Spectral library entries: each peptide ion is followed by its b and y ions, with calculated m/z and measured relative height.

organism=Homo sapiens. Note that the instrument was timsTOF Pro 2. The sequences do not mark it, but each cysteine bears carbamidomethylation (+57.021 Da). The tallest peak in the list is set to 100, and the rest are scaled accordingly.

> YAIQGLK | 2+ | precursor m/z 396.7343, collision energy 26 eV
235.108 : 70 = b2;
260.197 : 50 = y2;
317.218 : 40 = y3;
445.277 : 30 = y4;
558.361 : 95 = y5;
629.398 : 100 = y6

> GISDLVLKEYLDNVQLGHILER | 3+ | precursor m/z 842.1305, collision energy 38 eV
373.172 : 64 = b4;
417.246 : 28 = y3;
419.251 : 90 = y7++;
483.280 : 20 = y8++;
486.256 : 99 = b5;
530.330 : 45 = y4;
532.814 : 59 = y9++;
585.324 : 100 = b6;
589.836 : 83 = y10++;
647.349 : 74 = y11++;
667.389 : 9 = y5;
698.408 : 24 = b7;
703.891 : 100 = y12++;
724.410 : 42 = y6;
730.885 : 80 = b13++;
785.423 : 98 = y13++;
837.494 : 46 = y7;
844.449 : 55 = b15++;
849.944 : 100 = y14++;
913.992 : 90 = y15++;
955.546 : 32 = b9;
965.553 : 75 = y8;
970.534 : 61 = y16++;
1064.621 : 21 = y9;
1177.639 : 78 = y20++;
1346.720 : 54 = b12;
1460.763 : 24 = b13;
1698.881 : 27 = y14

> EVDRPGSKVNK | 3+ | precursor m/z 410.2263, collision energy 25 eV
261.156 : 46 = y2;
360.224 : 86 = y3;
365.216 : 64 = y7++;
443.267 : 58 = y8++;
488.319 : 42 = y4;
500.780 : 100 = y9++;
550.315 : 55 = y10++;
575.351 : 32 = y5;
632.373 : 23 = y6;
729.425 : 27 = y7;
741.353 : 30 = b7

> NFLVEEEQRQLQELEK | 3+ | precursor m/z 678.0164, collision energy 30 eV
262.119 : 18 = b2;
276.155 : 31 = y2;
375.203 : 17 = b3;
389.239 : 14 = y3;
474.271 : 24 = b4;
518.282 : 16 = y4;
522.296 : 24 = y8++;
586.325 : 22 = y9++;
637.312 : 21 = b10++;
650.846 : 18 = y10++;
715.368 : 36 = y11++;
759.425 : 20 = y6;
779.889 : 36 = y12++;
822.405 : 37 = b13++;
829.423 : 55 = y13++;
885.965 : 100 = y14++;
887.483 : 41 = y7;
959.499 : 16 = y15++;
1171.643 : 23 = y9;
1300.686 : 13 = y10

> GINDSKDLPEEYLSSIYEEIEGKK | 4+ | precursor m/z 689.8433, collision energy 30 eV
285.156 : 82 = b3;
574.356 : 65 = y5;
599.783 : 66 = b11++;
698.372 : 88 = y12++;
730.337 : 65 = b7;
779.904 : 60 = y13++;
843.421 : 79 = b8;
844.425 : 100 = y14++;
908.946 : 58 = y15++;
940.473 : 42 = b9;
957.473 : 46 = y16++;
995.504 : 59 = y8;
1069.516 : 54 = b10;
1108.589 : 24 = y9;
1195.620 : 31 = y10;
1282.652 : 28 = y11